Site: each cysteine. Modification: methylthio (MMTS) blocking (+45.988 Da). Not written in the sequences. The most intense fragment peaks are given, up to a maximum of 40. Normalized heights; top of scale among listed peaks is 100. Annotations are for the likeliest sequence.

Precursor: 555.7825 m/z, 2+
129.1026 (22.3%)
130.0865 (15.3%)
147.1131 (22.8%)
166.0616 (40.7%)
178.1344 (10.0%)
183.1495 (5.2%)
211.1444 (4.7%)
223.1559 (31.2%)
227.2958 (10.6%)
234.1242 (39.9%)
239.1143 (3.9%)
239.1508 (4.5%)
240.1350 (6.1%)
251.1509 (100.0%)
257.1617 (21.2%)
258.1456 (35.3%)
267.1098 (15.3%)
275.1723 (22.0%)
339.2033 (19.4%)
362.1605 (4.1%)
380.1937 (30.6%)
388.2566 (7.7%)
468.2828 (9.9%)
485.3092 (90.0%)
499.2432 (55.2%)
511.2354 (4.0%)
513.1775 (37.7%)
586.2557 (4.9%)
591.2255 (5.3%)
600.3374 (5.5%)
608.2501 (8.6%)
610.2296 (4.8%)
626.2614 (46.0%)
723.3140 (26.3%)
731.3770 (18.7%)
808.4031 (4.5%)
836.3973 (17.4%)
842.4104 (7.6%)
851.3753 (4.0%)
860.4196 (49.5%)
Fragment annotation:
y1 +K: 147.1131
y2 +Q: 275.1723
y3 +L: 388.2566
y4 +P: 485.3092
y5 +D: 600.3374
y6 +M: 731.3770
y7 +E: 860.4196
y8^2 +H: 499.2432
b2 +LH: 251.1509
b3 +E: 380.1937
b4 +M: 511.2354
b5 +D: 626.2614
b6 +P: 723.3140
b6^2: 362.1605
b7 +L: 836.3973
y1-H2O: 129.1026
y1-NH3: 130.0865
y2-H2O: 257.1617
y2-NH3: 258.1456
y4-NH3: 468.2828
y7-H2O: 842.4104
b5-H2O: 608.2501
a2: 223.1559
a7: 808.4031
PL-CO internal: 183.1495
PL internal: 211.1444
HE-CO internal: 239.1143
HE internal: 267.1098
PLQ internal: 339.2033
HEMD internal: 513.1775
Proposed peptides:
#1 LHEMDPLQK | 99%
Modified residues: none
Molecular formula: C48H79N13O15S
Theoretical neutral mass: 1109.5539 Da
Share of listed intensity explained: 85%
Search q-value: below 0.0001
Precursor neutral mass: 1109.550 Da
Stretches of unproven order: none

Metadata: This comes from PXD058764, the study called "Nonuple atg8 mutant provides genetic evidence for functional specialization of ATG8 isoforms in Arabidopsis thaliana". Sample origin: Arabidopsis thaliana. The sample: strain: Col-0; material: seedlings, 7-day-old; extract: streptavidin pull-down of biotinylated proteins, on-bead trypsin digest. For digestion, trypsin was used. For these measurements the instrument was Orbitrap Exploris 480 and fragmentation was done by HCD.